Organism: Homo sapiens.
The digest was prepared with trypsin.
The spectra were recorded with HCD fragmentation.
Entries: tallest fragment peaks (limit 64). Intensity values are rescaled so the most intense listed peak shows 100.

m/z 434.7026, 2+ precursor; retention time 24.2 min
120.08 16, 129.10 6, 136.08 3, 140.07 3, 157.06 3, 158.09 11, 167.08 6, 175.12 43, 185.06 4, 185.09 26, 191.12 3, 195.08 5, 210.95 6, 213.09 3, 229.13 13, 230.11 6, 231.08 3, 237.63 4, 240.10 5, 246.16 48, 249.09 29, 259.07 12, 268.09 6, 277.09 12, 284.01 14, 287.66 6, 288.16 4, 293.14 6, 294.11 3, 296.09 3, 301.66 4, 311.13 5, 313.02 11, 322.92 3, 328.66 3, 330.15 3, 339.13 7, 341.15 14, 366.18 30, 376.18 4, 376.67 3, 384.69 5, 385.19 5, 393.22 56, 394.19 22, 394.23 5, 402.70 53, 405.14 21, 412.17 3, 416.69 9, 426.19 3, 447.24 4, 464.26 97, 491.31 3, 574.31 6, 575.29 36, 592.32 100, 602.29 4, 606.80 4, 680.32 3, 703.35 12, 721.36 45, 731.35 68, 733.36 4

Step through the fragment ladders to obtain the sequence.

Given a precursor m/z of 434.7026 and a charge of 2+, the neutral mass equals 867.391 Da.

Here is the y series, read from the C-terminus and starting from water plus a proton (19.018):
y1 175.12: +156.10 = R
y2 246.16: +71.04 = A
y3 393.22: +147.06 = F
y4 464.26: +71.04 = A
y5 592.32: +128.06 = Q
y6 721.36: +129.04 = E
The gap from the last y ion to the whole peptide (MH+) is 147.04, which corresponds to M(+15.99)

Start at 1.007 (a proton) and follow the b series from the N-terminus:
b2 277.09: +276.08 = perhaps E + M(+15.99) (order unknown)
b3 405.14: +128.05 = Q

Sequence matched: M[+15.9949]EQAFAR (theoretical mass 867.391 Da).

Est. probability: 0.99
Annotated peaks:
m/z 175.12: y1
m/z 246.16: y2
m/z 393.22: y3
m/z 464.26: y4
m/z 592.32: y5
m/z 721.36: y6
m/z 277.09: b2
m/z 405.14: b3
m/z 158.09: y1-NH3
m/z 229.13: y2-NH3
m/z 447.24: y4-NH3
m/z 575.29: y5-NH3
m/z 703.35: y6-H2O
m/z 213.09: b2-CH4SO
m/z 259.07: b2-H2O
m/z 341.15: b3-CH4SO
m/z 249.09: a2
m/z 402.70: precursor-CH4SO 2+
m/z 426.19: precursor-NH3 2+
m/z 120.08: immonium F